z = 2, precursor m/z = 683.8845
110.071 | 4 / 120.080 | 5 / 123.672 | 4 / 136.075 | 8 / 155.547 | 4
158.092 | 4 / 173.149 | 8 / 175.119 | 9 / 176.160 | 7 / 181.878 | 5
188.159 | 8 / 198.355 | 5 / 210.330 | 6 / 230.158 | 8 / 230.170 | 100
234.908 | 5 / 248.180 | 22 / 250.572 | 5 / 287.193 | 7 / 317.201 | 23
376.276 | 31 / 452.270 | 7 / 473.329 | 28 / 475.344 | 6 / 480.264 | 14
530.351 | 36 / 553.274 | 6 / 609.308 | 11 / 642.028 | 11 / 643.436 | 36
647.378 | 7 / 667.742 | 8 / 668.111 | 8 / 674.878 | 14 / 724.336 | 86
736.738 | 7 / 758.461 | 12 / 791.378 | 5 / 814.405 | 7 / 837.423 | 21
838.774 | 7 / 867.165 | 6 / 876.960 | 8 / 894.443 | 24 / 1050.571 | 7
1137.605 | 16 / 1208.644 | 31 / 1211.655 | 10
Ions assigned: {"376.276": "y1", "473.329": "y2", "530.351": "y3", "643.436": "y4", "758.461": "y5", "1050.571": "y7", "317.201": "b1", "480.264": "b2", "609.308": "b3", "724.336": "b4", "837.423": "b5", "894.443": "b6", "452.270": "a2", "674.878": "p-H2O 2+", "136.075": "Imm-Y", "230.170": "tag ion"}
Proposed peptides:
#1 (tmt)-SYEDIGPK(tmt) (prob. 99%)
Modified residues: a TMT 6/10/11-plex tag on the N-terminus and a TMT 6/10/11-plex tag on K8; Formula: C56[13C]8H101N11[15N]2O19; Precursor error: -0.1 ppm; Cleavages seen: 7 of 7; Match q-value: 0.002; Protein match: Integrin alpha-2 (ITGA2, A0A8C0S0G4); Location: 961-968; Observed mass: 1365.754 Da; Cleavage: one end was not made by the enzyme

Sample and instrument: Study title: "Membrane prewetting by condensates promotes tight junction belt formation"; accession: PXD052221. The sample originates from Canis lupus familiaris. The sample: strain: MDCK-II. Enzyme used for proteolysis: trypsin. Instrument for these spectra: Orbitrap Fusion Lumos.